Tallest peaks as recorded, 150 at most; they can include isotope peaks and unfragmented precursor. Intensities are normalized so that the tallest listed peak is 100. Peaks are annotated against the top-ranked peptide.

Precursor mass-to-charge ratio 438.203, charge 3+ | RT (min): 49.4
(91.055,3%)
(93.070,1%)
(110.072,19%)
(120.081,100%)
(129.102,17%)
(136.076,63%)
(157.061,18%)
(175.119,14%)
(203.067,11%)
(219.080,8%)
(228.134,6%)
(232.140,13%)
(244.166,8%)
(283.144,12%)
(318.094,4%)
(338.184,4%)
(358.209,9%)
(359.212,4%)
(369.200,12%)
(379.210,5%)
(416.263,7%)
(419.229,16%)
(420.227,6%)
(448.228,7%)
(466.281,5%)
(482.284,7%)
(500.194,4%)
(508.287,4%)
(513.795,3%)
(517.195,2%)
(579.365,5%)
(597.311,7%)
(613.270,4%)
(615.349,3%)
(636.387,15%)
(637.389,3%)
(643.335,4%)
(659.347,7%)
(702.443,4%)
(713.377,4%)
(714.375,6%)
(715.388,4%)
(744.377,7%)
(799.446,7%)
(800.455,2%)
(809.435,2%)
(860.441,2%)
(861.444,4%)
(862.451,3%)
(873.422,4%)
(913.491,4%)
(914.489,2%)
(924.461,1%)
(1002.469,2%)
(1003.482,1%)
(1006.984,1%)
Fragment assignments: 120.081 = immonium F | 136.076 = immonium Y | 110.072 = immonium H | 175.119 = y1 | 232.140 = y2 | 283.144 = a2 | 369.200 = y3 | 482.284 = y4 | 744.377 = y6 | 597.311 = y5 | 873.422 = y7 | 1002.469 = y8
Candidates:
1) FYEEFDIHGR	confident
Mods: none; Chemical formula: C61H81N15O18; Theoretical neutral mass: 1311.5884 Da; Bonds covered: 8 of 9; Protein match: General transcription and DNA repair factor IIH helicase subunit XPD (Ercc2, O08811); Precursor neutral mass: 1311.587 Da; Order not fixed by the main ion series: F1-Y2
Likely also present: SDDMFAFHGPGK/3 at m/z 436.86, with 203.067 = b2 | 318.094 = b3 | 358.209 = y4 | 713.377 = y7 | 860.441 = y8

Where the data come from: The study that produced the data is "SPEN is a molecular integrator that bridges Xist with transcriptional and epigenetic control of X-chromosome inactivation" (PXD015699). Sample species: Mus musculus. The peptides result from digestion with trypsin. The fragmentation method was HCD, and the measurements were made on Q Exactive HF-X.